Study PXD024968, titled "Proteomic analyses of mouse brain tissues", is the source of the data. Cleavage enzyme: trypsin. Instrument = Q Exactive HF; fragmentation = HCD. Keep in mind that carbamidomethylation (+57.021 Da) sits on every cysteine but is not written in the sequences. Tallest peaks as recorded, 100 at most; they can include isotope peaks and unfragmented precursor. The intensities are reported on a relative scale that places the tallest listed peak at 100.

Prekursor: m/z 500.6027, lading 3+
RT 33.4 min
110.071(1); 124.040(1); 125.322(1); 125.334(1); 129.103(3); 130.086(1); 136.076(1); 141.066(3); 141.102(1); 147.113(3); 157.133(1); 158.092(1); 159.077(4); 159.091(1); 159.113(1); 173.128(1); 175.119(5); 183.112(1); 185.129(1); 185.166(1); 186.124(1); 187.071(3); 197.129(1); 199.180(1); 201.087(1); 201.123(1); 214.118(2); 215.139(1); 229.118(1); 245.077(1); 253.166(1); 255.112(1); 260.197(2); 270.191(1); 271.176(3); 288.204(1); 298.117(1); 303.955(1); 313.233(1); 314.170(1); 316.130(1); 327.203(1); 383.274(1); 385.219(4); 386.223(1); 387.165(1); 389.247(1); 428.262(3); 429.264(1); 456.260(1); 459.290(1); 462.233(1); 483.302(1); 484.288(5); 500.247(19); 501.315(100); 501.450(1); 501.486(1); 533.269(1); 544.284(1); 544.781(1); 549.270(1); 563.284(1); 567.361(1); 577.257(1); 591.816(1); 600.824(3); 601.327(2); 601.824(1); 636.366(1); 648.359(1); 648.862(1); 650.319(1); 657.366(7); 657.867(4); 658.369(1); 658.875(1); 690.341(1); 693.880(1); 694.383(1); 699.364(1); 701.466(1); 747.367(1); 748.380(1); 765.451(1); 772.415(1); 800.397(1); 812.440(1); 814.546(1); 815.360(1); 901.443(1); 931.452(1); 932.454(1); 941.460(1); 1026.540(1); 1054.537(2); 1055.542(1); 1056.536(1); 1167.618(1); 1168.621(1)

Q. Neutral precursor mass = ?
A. With 1.00728 as the proton mass, (m/z − 1.00728) × 3 = 1498.786 Da.

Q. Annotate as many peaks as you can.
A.
* 147.11 = y1
* 260.20 = y2
* 549.27 = y4
* 650.32 = y5
* 747.37 = y6
* 931.45 = y8
* 544.28 = y9++
* 600.82 = y10++
* 657.37 = y11++
* 187.07 = b2
* 129.10 = y1-H2O
* 130.09 = y1-NH3
* 591.82 = y10-H2O++
* 648.36 = y11-H2O++
* 159.08 = a2
* 383.27 = int. LLR
* 601.33 = y10++ isotope
* 601.82 = y10++ 2nd isotope
* 648.86 = y11-H2O++ isotope
* 657.87 = y11++ isotope
* 658.37 = y11++ 2nd isotope
* 658.88 = y11++ 3rd isotope
* 932.45 = y8 isotope

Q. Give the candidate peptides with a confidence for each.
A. GELLRPSPTCEIK
Posterior probability: 99%

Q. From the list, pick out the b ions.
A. b2.

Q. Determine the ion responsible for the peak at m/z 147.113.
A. m/z 147.113 is y1: the last residue (K), charge 1+.

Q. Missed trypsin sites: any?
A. The peptide contains none.